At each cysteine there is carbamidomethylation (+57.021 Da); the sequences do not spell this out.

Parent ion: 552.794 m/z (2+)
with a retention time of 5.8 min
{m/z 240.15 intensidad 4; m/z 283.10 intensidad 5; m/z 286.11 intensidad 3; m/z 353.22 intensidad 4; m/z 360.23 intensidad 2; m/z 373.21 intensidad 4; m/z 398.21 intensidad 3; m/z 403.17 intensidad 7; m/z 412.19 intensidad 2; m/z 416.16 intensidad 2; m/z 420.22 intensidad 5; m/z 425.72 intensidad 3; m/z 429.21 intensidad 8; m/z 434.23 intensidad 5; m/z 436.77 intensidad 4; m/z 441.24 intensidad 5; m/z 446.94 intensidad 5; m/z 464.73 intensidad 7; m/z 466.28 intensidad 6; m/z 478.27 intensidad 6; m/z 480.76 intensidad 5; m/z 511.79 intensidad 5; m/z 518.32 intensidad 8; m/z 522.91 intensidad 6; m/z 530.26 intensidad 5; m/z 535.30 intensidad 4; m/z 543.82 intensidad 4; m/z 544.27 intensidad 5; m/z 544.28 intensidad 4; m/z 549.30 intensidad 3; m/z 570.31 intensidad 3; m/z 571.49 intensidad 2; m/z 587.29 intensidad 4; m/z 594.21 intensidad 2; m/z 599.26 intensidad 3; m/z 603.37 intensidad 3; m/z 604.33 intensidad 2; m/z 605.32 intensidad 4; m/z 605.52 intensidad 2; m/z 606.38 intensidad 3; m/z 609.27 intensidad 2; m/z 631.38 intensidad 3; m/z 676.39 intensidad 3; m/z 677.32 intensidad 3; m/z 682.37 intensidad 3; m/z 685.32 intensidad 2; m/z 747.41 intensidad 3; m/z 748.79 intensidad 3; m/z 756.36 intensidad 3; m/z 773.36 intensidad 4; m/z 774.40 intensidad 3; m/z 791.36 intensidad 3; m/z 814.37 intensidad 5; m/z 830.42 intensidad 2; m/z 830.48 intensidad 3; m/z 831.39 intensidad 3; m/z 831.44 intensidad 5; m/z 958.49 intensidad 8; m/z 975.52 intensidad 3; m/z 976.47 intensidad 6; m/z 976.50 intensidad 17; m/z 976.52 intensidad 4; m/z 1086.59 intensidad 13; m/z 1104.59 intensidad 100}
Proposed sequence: KGDGAASWGKK - 90%
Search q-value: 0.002
Measured neutral mass: 1103.573 Da
Residues whose order the peaks leave open: G2-G4, A6-S7, G9-K10
Matched peaks:
518.32: y(4)+
676.39: y(6)+
747.41: y(7)+
976.50: y(10)+
429.21: b(5)+
587.29: b(7)+
773.36: b(8)+
958.49: b(10)+
412.19: b(5)-NH3+
544.28: prec-NH3++
1104.59: prec+

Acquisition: This sample is of Arabidopsis thaliana origin. Digestion was done with trypsin. Mass spectrometer: timsTOF Pro. Fragmentation method: CID.